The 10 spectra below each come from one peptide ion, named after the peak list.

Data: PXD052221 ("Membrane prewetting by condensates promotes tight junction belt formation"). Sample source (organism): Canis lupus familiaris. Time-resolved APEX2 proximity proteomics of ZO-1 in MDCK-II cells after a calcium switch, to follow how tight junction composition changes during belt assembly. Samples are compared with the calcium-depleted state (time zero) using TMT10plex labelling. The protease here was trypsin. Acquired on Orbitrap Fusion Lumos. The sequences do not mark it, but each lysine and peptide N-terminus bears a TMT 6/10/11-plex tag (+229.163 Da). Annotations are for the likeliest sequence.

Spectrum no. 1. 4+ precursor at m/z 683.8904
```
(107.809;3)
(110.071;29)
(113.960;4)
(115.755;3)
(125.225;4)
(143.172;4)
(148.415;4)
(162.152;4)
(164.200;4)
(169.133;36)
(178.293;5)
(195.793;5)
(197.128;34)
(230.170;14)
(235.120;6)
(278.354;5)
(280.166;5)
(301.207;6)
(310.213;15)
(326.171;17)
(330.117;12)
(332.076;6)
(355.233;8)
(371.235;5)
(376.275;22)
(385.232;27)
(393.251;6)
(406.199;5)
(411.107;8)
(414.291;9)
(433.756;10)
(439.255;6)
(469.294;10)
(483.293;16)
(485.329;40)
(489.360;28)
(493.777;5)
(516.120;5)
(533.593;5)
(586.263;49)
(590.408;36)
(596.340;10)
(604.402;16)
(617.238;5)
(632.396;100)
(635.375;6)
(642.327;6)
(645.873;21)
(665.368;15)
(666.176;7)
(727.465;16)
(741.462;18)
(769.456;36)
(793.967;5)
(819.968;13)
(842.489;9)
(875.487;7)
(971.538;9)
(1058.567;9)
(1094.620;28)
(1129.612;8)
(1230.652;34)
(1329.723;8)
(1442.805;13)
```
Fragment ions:
y1 +K: 376.275
y2 +L: 489.360
y3 +T: 590.408
y4 +H: 727.465
y5 +D: 842.489
y6 +E: 971.538
y7 +S: 1058.567
y8 +A: 1129.612
y9 +T: 1230.652
y10 +V: 1329.723
y10 2+: 665.368
y11 +L: 1442.805
y13 2+ +PV: 819.968
b1 +A: 301.207
b2 +L: 414.291
b3 +A: 485.329
b4 +F: 632.396
b5 +H: 769.456
b5 2+: 385.232
b6 2+ +P: 433.756
b7 2+ +V: 483.293
b8 +E: 1094.620
b9 2+ +P: 596.340
b10 2+ +V: 645.873
y4-H2O 2+: 355.233
y14-H2O 2+: 875.487
a4: 604.402
a5: 741.462
int PV-CO: 169.133
int PV: 197.128
int HP: 235.120
int PVL: 310.213
int PVE: 326.171
int EPVL: 439.255
int PVEPVL: 635.375
immonium H: 110.071
tag ion: 230.170
Leading candidate: ALAFHPVEPVLVTASEDHTLK
Probability: 0.99

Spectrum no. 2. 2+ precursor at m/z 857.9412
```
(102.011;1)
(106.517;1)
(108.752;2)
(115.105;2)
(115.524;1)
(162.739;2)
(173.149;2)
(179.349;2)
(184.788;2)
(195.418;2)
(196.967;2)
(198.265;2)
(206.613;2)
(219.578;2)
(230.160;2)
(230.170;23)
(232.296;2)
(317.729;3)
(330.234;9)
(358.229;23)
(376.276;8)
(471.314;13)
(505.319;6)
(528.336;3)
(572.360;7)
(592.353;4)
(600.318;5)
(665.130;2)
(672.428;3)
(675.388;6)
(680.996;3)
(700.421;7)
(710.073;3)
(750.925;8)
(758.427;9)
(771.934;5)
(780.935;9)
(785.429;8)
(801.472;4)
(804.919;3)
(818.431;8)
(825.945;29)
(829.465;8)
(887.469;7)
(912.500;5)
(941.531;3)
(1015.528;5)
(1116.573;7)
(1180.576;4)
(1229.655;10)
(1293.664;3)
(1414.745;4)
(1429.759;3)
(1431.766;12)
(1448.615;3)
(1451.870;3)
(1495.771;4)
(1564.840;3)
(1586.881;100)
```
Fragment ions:
y1 +K: 376.276
y2 +E: 505.319
y3 +S: 592.353
b1 +Q: 358.229
b2 +L: 471.314
b3 +T: 572.360
b4 +Q: 700.421
b5 +E: 829.465
y4-CH4SO: 675.388
y8-CH4SO: 1180.576
y9-CH4SO: 1293.664
b6-CH4SO: 912.500
a1: 330.234
a4: 672.428
a5: 801.472
parent-CH4SO 2+: 825.945
tag ion: 230.170
Leading candidate: QLTQEM[Oxidation]M[Oxidation]SEK
Probability: 0.99

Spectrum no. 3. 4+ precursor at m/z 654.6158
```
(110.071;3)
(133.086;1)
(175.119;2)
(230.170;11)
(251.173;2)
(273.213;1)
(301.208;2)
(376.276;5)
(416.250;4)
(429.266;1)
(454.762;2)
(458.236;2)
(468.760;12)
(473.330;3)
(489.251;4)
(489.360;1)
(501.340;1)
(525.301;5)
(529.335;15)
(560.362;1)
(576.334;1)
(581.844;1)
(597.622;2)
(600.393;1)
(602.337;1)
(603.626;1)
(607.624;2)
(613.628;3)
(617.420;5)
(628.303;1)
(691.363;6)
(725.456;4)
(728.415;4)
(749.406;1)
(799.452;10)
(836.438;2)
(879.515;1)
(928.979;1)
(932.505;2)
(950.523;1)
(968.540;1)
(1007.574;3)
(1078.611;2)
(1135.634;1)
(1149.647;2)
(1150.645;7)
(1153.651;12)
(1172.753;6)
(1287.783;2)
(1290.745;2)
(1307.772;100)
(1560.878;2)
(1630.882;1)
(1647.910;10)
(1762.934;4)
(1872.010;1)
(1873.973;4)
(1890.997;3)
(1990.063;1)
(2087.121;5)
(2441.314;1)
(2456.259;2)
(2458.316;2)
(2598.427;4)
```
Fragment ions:
y1 +R: 175.119
y4 +PGE: 458.236
y6 +KK: 1172.753
y7 +D: 1287.783
y10 +GSE: 1560.878
y11 +S: 1647.910
y12 +D: 1762.934
y13 +Q: 1890.997
y14 +V: 1990.063
y15 +P: 2087.121
b1 +W: 416.250
b2 +L: 529.335
b4 +PV: 725.456
b6 +QD: 968.540
b16: 2441.314
y11-NH3: 1630.882
y13-NH3: 1873.973
b6-H2O: 950.523
a2: 501.340
int EDK: 602.337
tag ion: 230.170
Leading candidate: WLPVQDSGSEDKKPGER
Probability: 0.99

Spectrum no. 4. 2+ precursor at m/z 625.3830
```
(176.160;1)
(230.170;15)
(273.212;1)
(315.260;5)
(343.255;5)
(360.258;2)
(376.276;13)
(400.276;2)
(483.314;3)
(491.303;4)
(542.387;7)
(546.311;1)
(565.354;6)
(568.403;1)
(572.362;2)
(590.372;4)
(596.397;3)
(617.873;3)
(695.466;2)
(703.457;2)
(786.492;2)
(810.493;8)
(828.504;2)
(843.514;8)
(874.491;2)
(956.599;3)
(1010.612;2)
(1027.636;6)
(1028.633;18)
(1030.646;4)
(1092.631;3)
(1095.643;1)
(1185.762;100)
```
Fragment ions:
y1 +K: 376.276
y2 +D: 491.303
y3 +V: 590.372
y4 +I: 703.457
b1 +L: 343.255
b2 +G: 400.276
b6: 874.491
y3-H2O: 572.362
y5-CH4SO: 786.492
y6-CH4SO: 843.514
b3-CH4SO: 483.314
b4-CH4SO: 596.397
b5-CH4SO: 695.466
b6-CH4SO: 810.493
a1: 315.260
tag ion: 230.170
Leading candidate: LGM[Oxidation]IVDK
Probability: 0.99

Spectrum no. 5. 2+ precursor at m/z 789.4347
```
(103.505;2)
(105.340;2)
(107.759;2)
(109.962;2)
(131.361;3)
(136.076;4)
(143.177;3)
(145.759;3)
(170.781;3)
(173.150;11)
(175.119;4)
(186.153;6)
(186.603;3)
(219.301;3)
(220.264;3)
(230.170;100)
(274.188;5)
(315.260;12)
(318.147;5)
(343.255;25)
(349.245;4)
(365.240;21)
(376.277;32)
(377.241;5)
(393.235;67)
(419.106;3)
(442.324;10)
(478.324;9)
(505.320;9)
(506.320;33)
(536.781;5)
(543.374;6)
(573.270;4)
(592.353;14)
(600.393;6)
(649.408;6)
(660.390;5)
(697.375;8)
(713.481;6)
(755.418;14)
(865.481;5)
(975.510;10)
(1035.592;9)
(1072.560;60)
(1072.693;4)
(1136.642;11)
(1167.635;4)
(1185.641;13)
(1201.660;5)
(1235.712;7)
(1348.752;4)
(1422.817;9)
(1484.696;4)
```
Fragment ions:
y1 +K: 376.277
y2 +E: 505.320
y3 +S: 592.353
y4 +Y: 755.418
y6 +GY: 975.510
y7 +P: 1072.560
y7 2+: 536.781
y8 +L: 1185.641
b1 +Y: 393.235
b2 +L: 506.320
b4 +PG: 660.390
y8-H2O: 1167.635
a1: 365.240
a2: 478.324
int PGY: 318.147
immonium Y: 136.076
tag ion: 230.170
Leading candidate: YLPGYYSEK
Probability: 0.99

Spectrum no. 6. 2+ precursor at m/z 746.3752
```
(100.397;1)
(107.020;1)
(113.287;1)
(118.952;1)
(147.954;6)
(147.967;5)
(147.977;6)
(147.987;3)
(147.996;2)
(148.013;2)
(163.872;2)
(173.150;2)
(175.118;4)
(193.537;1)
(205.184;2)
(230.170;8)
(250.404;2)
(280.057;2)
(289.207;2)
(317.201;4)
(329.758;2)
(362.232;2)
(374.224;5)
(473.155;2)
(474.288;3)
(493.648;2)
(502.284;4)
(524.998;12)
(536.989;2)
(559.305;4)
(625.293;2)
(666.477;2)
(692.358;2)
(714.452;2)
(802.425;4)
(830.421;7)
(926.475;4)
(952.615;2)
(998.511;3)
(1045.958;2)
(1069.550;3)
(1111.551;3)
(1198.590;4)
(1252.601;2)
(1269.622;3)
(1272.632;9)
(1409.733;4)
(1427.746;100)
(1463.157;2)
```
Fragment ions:
y1 +R: 175.118
b1 +S: 317.201
b2 +G: 374.224
b3 +Q: 502.284
b4 +G: 559.305
b7 +PSS: 830.421
b9 +PA: 998.511
b10 +A: 1069.550
y10-CH4SO: 926.475
y12-CH4SO: 1111.551
a1: 289.207
a3: 474.288
a7: 802.425
tag ion: 230.170
Leading candidate: SGQGPSSPAATM[Oxidation]R
Probability: 0.90

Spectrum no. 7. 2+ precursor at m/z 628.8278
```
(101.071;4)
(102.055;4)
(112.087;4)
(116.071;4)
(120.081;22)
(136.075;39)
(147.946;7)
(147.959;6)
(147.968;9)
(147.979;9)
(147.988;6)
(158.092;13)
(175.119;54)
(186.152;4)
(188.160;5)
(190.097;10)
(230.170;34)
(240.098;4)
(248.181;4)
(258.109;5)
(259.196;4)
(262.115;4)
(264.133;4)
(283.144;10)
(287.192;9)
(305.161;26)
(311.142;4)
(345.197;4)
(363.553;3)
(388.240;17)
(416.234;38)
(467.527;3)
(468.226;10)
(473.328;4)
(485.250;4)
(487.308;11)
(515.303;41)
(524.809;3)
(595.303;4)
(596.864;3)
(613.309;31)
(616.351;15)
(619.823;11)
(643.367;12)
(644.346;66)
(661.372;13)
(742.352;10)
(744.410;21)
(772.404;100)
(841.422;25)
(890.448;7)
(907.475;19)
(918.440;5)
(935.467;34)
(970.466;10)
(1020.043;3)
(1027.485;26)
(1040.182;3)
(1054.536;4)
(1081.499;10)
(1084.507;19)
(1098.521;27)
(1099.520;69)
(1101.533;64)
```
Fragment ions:
y1 +R: 175.119
y3 +YF: 485.250
y4 +Q: 613.309
y5 +E: 742.352
y6 +V: 841.422
y7 +E: 970.466
b1 +G: 287.192
b2 +E: 416.234
b3 +V: 515.303
b4 +E: 644.346
b5 +Q: 772.404
b6 +Y: 935.467
y1-NH3: 158.092
y2-NH3: 305.161
y3-NH3: 468.226
y4-H2O: 595.303
b6-NH3: 918.440
a1: 259.196
a2: 388.240
a3: 487.308
a4: 616.351
a5: 744.410
a6: 907.475
parent-H2O 2+: 619.823
int EQ-H2O: 240.098
int EQ: 258.109
int YF-CO: 283.144
int YF: 311.142
immonium Q: 101.071
immonium E: 102.055
immonium R-NH3: 112.087
immonium F: 120.081
immonium Y: 136.075
tag ion: 230.170
Leading candidate: GEVEQYFR
Probability: 0.99

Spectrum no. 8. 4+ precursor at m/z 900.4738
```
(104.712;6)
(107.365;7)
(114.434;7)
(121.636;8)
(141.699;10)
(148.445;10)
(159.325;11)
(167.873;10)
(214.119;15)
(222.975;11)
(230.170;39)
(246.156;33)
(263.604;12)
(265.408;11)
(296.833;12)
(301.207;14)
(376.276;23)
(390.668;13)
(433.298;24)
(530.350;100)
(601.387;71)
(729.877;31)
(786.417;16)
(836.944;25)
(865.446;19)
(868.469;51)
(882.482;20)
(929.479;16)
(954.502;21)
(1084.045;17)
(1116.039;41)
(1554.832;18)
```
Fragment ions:
y1 +K: 376.276
y2 +G: 433.298
y3 +P: 530.350
y4 +A: 601.387
b8 2+: 729.877
b9 2+ +L: 786.417
b10 2+ +T: 836.944
b11 2+ +G: 865.446
b12 2+ +Q: 929.479
b16 2+: 1116.039
int VN: 214.119
tag ion: 230.170
Leading candidate: NHKEEM[Oxidation]SQLTGQNSGDVNVEINVAPGK
Probability: 0.90

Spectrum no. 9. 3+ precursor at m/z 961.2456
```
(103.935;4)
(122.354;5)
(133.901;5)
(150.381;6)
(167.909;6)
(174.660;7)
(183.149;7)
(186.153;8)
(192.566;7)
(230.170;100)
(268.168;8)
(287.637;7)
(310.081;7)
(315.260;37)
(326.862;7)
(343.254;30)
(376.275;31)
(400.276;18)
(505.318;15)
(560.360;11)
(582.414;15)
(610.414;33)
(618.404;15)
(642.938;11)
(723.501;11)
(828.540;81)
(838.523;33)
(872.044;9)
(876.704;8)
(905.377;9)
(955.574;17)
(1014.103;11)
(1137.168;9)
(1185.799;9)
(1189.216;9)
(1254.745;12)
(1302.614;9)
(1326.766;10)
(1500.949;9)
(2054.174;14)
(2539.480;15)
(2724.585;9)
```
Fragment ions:
y1 +K: 376.275
y2 +E: 505.318
y3 +L: 618.404
y5 +PI: 828.540
y6 +K: 1185.799
y7 2+ +V: 642.938
y9 +SE: 1500.949
y19: 2539.480
b1 +I: 343.254
b2 +G: 400.276
b4 +PI: 610.414
b5 +L: 723.501
b6 +D: 838.523
b15: 2054.174
b18 2+ +PIL: 1189.216
y14-NH3 2+: 1014.103
a1: 315.260
a4: 582.414
parent-NH3 3+: 955.574
int GPI: 268.168
tag ion: 230.170
Leading candidate: IGPILDNSTLQSEVKPILEK
Probability: 0.99

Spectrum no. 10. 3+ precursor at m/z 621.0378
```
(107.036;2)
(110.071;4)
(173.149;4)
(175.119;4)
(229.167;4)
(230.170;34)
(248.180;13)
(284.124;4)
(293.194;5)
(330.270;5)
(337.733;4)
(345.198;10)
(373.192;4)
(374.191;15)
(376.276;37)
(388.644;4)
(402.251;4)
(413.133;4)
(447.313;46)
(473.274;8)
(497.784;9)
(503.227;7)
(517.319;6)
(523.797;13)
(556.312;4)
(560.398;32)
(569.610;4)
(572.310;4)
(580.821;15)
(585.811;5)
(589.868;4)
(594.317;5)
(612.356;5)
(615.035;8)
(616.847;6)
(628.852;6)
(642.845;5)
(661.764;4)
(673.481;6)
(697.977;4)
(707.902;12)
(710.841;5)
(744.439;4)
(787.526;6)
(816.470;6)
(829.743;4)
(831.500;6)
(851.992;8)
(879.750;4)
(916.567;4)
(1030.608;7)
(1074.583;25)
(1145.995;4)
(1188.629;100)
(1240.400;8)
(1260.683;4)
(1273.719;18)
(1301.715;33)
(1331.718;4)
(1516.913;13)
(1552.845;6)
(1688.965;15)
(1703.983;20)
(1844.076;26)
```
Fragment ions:
y1 +K: 376.276
y2 +A: 447.313
y3 +I: 560.398
y4 +I: 673.481
y5 +N: 787.526
y6 +E: 916.567
y7 +N: 1030.608
y9 +KE: 1516.913
b1 +D: 345.198
b3 +KE: 831.500
b4 2+ +N: 473.274
b5 +E: 1074.583
b6 +N: 1188.629
b7 +I: 1301.715
b8 2+ +I: 707.902
b6-H2O 2+: 585.811
b7-NH3 2+: 642.845
a7: 1273.719
parent-H2O 3+: 615.035
tag ion: 230.170
Leading candidate: DKENENIIAK
Probability: 0.99